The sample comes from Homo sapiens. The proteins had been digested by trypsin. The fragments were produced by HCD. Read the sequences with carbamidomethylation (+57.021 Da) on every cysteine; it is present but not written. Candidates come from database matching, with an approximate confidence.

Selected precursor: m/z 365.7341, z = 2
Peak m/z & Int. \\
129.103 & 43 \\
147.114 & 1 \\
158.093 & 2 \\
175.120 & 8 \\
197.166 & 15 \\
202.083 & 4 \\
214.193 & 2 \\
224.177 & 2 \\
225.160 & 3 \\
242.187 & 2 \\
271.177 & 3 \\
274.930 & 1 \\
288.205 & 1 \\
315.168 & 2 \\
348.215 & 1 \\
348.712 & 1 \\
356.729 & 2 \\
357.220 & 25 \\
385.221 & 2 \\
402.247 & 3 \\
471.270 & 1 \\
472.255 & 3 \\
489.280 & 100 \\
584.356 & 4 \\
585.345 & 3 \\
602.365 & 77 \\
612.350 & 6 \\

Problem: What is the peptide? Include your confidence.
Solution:
* KISNIR | firm, 99%

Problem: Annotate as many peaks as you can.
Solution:
- 158.093: y1-NH3
- 175.120: y1
- 202.083: internal-SN
- 214.193: a2
- 224.177: b2-H2O
- 225.160: b2-NH3
- 242.187: b2
- 271.177: y2-NH3
- 288.205: y2
- 315.168: internal-ISN
- 356.729: precursor-H2O^2
- 357.220: precursor-NH3^2
- 385.221: y3-NH3
- 402.247: y3
- 471.270: y4-H2O
- 472.255: y4-NH3
- 489.280: y4
- 584.356: y5-H2O
- 602.365: y5

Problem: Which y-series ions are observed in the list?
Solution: y1, y2, y3, y4 and y5.

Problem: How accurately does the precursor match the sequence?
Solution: Since the calculated m/z is 365.7321, the error works out to +5.4 ppm.

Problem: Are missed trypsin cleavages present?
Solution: 1 left uncut: after K1.

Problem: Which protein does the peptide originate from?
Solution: Epidermal growth factor receptor kinase substrate 8-like protein 2 (EPS8L2, Q9H6S3), residues 600 to 605.